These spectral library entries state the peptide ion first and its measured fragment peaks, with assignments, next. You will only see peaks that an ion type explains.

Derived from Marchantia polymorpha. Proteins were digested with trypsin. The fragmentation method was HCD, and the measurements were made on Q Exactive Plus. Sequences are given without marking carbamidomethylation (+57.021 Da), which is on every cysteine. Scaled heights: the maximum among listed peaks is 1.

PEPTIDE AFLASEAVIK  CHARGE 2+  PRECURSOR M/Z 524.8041
• Mz 102.055 Int 0.02 imm. E
• Mz 120.081 Int 0.71 imm. F
• Mz 129.102 Int 0.09 y1-H2O
• Mz 130.086 Int 0.07 y1-NH3
• Mz 147.113 Int 0.14 y1
• Mz 157.133 Int 0.07 internal-LA-CO
• Mz 185.128 Int 0.06 internal-LA
• Mz 191.118 Int 1.00 a2
• Mz 201.087 Int 0.03 internal-EA
• Mz 219.112 Int 0.61 b2
• Mz 233.165 Int 0.06 internal-FL-CO
• Mz 260.196 Int 0.13 y2
• Mz 261.158 Int 0.03 internal-FL
• Mz 288.119 Int 0.06 internal-ASE
• Mz 300.156 Int 0.02 internal-EAV
• Mz 332.196 Int 0.13 b3
• Mz 359.155 Int 0.07 internal-ASEA
• Mz 359.265 Int 0.03 y3
• Mz 387.189 Int 0.05 internal-SEAV
• Mz 430.302 Int 0.05 y4
• Mz 559.342 Int 0.03 y5
• Mz 646.375 Int 0.28 y6
• Mz 699.400 Int 0.02 y7-H2O
• Mz 717.413 Int 0.50 y7
• Mz 830.497 Int 0.39 y8
• Mz 977.565 Int 0.02 y9
Assignment confidence: 99%

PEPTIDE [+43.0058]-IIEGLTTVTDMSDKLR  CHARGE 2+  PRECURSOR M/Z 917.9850
• Mz 102.054 Int 0.05 imm. E
• Mz 129.101 Int 0.21 a1
• Mz 157.096 Int 0.46 b1
• Mz 175.118 Int 0.14 y1
• Mz 215.138 Int 0.04 internal-LT
• Mz 242.185 Int 0.05 a2
• Mz 243.132 Int 0.15 internal-IE
• Mz 270.179 Int 0.56 b2
• Mz 272.159 Int 0.05 internal-GLT
• Mz 288.201 Int 0.06 y2
• Mz 300.153 Int 0.36 internal-IEG
• Mz 399.221 Int 0.33 b3
• Mz 401.201 Int 0.04 internal-EGLT
• Mz 413.236 Int 0.10 internal-IEGL
• Mz 416.295 Int 0.23 y3
• Mz 456.242 Int 0.92 b4
• Mz 569.326 Int 0.26 b5
• Mz 583.289 Int 0.06 y10++
• Mz 618.355 Int 0.07 y5
• Mz 633.818 Int 0.21 y11++
• Mz 652.362 Int 0.08 b6-H2O
• Mz 670.374 Int 0.12 b6
• Mz 690.357 Int 0.12 y12++
• Mz 718.869 Int 0.31 y13++
• Mz 749.391 Int 0.27 y6
• Mz 753.409 Int 0.11 b7-H2O
• Mz 774.383 Int 0.10 b14++
• Mz 783.390 Int 0.31 y14++
• Mz 839.932 Int 0.52 y15++
• Mz 852.474 Int 0.09 b8-H2O
• Mz 864.418 Int 0.17 y7
• Mz 908.974 Int 0.13 precursor-H2O++
• Mz 909.463 Int 0.35 precursor-NH3++
• Mz 965.465 Int 0.79 y8
• Mz 1064.531 Int 0.45 y9
• Mz 1165.580 Int 0.69 y10
• Mz 1266.627 Int 1.00 y11
• Mz 1379.711 Int 0.18 y12
• Mz 1418.709 Int 0.03 y13-H2O
• Mz 1436.729 Int 0.49 y13
• Mz 1547.749 Int 0.05 b14
• Mz 1565.775 Int 0.30 y14
Assignment confidence: 85%

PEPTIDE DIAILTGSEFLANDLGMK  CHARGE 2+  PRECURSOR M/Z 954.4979
• Mz 120.080 Int 0.20 imm. F
• Mz 129.101 Int 0.09 y1-H2O
• Mz 147.112 Int 0.13 y1
• Mz 185.127 Int 0.13 internal-IA
• Mz 201.122 Int 0.16 a2
• Mz 215.139 Int 0.08 internal-LT
• Mz 227.175 Int 0.07 internal-IL
• Mz 229.117 Int 0.44 b2
• Mz 298.211 Int 0.08 internal-IAI
• Mz 300.154 Int 1.00 b3
• Mz 335.173 Int 0.12 y3
• Mz 385.241 Int 0.10 a4
• Mz 413.237 Int 0.44 b4
• Mz 448.254 Int 0.08 y4
• Mz 526.321 Int 0.10 b5
• Mz 563.281 Int 0.07 y5
• Mz 627.363 Int 0.08 b6
• Mz 677.324 Int 0.14 y6
• Mz 748.363 Int 0.32 y7
• Mz 861.436 Int 0.14 y8
• Mz 1008.505 Int 0.18 y9
• Mz 1137.546 Int 0.12 y10
• Mz 1224.583 Int 0.18 y11
• Mz 1281.610 Int 0.46 y12
• Mz 1382.651 Int 0.53 y13
• Mz 1477.711 Int 0.09 y14-H2O
• Mz 1495.739 Int 0.37 y14
Assignment confidence: 99%